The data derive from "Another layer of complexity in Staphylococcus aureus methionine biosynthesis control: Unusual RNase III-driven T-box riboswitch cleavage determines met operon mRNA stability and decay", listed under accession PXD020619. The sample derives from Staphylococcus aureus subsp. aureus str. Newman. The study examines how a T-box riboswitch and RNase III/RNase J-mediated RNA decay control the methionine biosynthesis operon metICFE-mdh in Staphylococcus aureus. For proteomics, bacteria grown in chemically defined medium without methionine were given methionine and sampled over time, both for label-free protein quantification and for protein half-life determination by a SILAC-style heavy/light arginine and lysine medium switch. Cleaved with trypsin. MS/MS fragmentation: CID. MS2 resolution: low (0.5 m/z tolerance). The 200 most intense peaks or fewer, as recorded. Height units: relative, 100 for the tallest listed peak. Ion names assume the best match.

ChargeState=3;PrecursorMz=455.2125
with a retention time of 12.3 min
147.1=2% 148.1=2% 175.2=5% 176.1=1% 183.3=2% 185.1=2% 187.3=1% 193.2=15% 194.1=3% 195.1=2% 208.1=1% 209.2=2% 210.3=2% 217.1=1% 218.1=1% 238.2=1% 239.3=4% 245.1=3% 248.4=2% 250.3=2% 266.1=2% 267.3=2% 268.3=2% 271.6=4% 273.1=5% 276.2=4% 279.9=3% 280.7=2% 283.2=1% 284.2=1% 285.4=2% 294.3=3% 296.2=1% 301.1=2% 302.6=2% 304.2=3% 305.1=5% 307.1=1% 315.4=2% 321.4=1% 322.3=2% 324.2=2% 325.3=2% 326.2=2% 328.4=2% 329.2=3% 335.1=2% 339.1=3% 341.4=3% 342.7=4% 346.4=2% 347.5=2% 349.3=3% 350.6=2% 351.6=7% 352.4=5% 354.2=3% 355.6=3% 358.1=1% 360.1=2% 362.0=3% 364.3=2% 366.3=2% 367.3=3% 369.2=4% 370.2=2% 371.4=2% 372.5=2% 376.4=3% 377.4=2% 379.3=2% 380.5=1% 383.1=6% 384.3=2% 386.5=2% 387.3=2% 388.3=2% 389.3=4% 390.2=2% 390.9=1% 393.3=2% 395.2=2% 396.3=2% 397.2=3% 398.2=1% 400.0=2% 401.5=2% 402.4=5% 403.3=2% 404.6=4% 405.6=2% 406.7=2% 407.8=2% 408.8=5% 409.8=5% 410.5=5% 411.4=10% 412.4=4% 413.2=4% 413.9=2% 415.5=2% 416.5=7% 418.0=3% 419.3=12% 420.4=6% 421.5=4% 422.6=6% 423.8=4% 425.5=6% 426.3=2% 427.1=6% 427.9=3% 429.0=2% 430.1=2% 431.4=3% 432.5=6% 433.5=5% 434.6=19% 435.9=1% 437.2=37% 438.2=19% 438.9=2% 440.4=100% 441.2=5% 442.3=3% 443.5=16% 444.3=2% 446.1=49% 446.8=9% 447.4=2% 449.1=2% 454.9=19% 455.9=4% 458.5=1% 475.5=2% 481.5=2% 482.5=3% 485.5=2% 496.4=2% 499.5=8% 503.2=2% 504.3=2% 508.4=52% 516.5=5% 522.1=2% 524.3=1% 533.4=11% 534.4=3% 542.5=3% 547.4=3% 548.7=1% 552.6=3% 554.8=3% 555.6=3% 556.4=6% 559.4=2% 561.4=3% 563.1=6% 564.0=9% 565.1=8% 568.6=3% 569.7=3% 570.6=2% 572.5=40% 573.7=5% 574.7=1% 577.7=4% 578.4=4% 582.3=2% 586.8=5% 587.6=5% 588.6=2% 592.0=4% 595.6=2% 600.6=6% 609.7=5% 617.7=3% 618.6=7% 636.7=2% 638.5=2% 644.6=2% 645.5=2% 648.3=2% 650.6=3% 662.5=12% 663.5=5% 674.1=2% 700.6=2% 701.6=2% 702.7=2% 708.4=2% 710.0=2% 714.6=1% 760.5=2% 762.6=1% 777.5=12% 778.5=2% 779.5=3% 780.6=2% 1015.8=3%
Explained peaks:
419.3	y4
533.4	y5
662.5	y6
777.5	y7
508.4	y9++
572.5	y10++
349.3	b2
193.2	a1
534.4	y5 isotope
663.5	y6 isotope
778.5	y7 isotope
Interpretation: (cam)-YKTHDENNSAK [0.75]; alternatively YK(cam)THDENNSAK [0.05]
Protein: Small ribosomal subunit protein uS17 (rpsQ, A6QJ83)
Location: 46-56
Neutral mass: 1362.616 Da